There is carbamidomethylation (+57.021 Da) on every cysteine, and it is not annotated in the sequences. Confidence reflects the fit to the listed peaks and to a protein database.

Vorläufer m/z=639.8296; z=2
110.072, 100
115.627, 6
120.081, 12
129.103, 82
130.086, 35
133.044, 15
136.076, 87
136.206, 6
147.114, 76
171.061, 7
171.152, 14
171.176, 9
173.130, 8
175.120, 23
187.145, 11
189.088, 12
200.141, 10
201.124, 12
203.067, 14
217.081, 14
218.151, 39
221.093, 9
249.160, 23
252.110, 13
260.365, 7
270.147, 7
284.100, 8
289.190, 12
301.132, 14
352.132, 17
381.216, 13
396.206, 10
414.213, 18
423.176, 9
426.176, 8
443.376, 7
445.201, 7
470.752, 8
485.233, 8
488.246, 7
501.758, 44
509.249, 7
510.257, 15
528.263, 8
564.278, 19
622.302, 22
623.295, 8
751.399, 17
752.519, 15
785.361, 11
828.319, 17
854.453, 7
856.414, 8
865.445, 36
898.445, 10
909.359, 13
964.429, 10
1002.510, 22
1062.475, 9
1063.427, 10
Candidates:
* LYHNLQEYAK (confidence 0.99)
Modified residues: none
Molecular formula: C59H87N15O17
Monoisotopic mass: 1277.6404 Da
Error: +3.3 ppm
Intensity explained: 62%
Cleavages seen: 7 of 9
Protein match: Aspartate beta-hydroxylase domain-containing protein 2 (ASPHD2, Q6ICH7)
Position in protein: 126-135
Taxon: Homo sapiens
Precursor neutral mass: 1277.645 Da
Residues the ladder does not order: L1-Y2, L5-Q6
Interpreted peaks: imm(H) = 110.072 | y1-H2O = 129.103 | y1-NH3 = 130.086 | imm(Y) = 136.076 | y1 = 147.114 | y2-H2O = 200.141 | y2-NH3 = 201.124 | y2 = 218.151 | a2 = 249.160 | int. HN = 252.110 | int. YH = 301.132 | y3 = 381.216 | b3-H2O = 396.206 | b3 = 414.213 | y8++ = 501.758 | y4 = 510.257 | b4 = 528.263 | y6 = 751.399 | y7 = 865.445 | b7 = 898.445 | y8 = 1002.510

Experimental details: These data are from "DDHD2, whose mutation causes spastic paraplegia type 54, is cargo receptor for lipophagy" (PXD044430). Source species: Homo sapiens. Sample details: strain: 293T; material: cell lysate; genotype: FLAG-DDHD2 overexpression; treatment: oleic acid; extract: anti-FLAG immunoprecipitation. Enzyme used for proteolysis: trypsin. The spectra come from Orbitrap Fusion Lumos, and fragmentation was by HCD.